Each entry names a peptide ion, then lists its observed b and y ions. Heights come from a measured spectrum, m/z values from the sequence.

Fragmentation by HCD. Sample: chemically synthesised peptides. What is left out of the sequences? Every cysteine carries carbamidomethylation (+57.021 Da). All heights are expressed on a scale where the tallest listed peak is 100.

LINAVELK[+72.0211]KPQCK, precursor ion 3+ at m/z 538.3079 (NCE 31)
147.113 100 y1
227.175 76 b2
307.143 9 y2
330.679 20 y5²⁺
341.218 25 b3
435.202 4 y3
532.255 8 y4
660.350 10 y5
693.874 5 y11²⁺
733.905 18 b12²⁺

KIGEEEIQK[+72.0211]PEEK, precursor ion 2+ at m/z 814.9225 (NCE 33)
147.113 15 y1
242.186 9 b2
276.155 21 y2
299.208 2 b3
405.198 3 y3
428.250 4 b4
502.251 100 y4
557.293 4 b5
564.301 3 b9²⁺
686.336 9 b6
702.367 27 y5
750.875 2 y12²⁺
799.420 10 b7
830.425 13 y6
927.478 17 b8
943.509 14 y7
1072.552 15 y8
1127.594 37 b9
1201.595 14 y9
1224.647 2 b10
1330.637 3 y10
1353.690 9 b11
1387.659 58 y11
1482.732 4 b12
1500.743 17 y12

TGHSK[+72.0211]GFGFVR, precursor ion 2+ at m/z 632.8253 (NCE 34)
159.076 2 b2
175.119 31 y1
274.187 3 y2
296.135 29 b3
383.167 11 b4
421.256 2 y3
478.277 10 y4
553.791 49 y9²⁺
582.301 7 y10²⁺
583.283 4 b5
625.346 8 y5
682.367 42 y6
844.395 2 b8
882.483 39 y7
969.515 100 y8
991.463 4 b9
1106.574 3 y9

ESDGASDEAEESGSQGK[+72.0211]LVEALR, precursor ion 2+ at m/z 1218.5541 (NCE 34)
175.119 56 y1
217.082 7 b2
288.203 29 y2
332.109 13 b3
359.240 59 y3
389.130 11 b4
460.167 22 b5
488.283 74 y4
587.351 53 y5
662.226 10 b7
700.435 71 y6
900.551 16 y7
957.573 74 y8
1085.631 36 y9
1172.663 23 y10
1229.685 85 y11
1316.717 100 y12
1445.759 76 y13
1574.802 55 y14
1645.839 37 y15
1774.882 11 y16
1976.941 11 y18